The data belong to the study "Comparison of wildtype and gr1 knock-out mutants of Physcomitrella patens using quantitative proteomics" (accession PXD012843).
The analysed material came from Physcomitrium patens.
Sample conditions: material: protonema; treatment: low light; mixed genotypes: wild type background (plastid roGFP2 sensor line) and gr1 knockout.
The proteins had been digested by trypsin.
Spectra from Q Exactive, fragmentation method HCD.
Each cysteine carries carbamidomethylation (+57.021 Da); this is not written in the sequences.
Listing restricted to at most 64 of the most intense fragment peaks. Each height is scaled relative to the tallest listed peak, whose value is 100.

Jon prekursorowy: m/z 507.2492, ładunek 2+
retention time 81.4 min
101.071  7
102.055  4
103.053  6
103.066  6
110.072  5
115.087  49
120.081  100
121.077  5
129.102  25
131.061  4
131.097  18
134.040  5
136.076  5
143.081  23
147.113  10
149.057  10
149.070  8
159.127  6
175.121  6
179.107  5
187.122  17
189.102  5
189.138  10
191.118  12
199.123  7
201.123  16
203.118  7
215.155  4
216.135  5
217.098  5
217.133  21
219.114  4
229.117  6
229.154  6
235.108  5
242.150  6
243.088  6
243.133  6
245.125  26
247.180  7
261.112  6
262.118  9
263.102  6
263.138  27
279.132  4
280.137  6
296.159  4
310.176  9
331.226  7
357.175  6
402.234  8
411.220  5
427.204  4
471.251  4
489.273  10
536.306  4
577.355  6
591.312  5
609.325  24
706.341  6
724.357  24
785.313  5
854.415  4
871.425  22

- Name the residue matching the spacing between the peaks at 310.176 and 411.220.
  Gap 101.044: threonine (T), residue mass 101.048.

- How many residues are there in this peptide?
  It has 9 residues.

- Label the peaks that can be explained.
  - 147.11: y1 +K
- 310.18: y2 +Y
- 411.22: y3 +T
- 609.33: y5 +TP
- 724.36: y6 +D
- 871.43: y7 +F
- 143.08: b2 +AA
- 129.10: y1-H2O
- 591.31: y5-H2O
- 296.16: y5-H2O^2
- 706.34: y6-H2O
- 427.20: y7-H2O^2
- 115.09: a2
- 191.12: internal AF-CO
- 219.11: internal AF
- 235.11: internal FD-CO
- 263.10: internal FD
- 120.08: imm(F)
- 136.08: imm(Y)

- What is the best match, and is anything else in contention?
  AAFDTPTYK
Reliability: high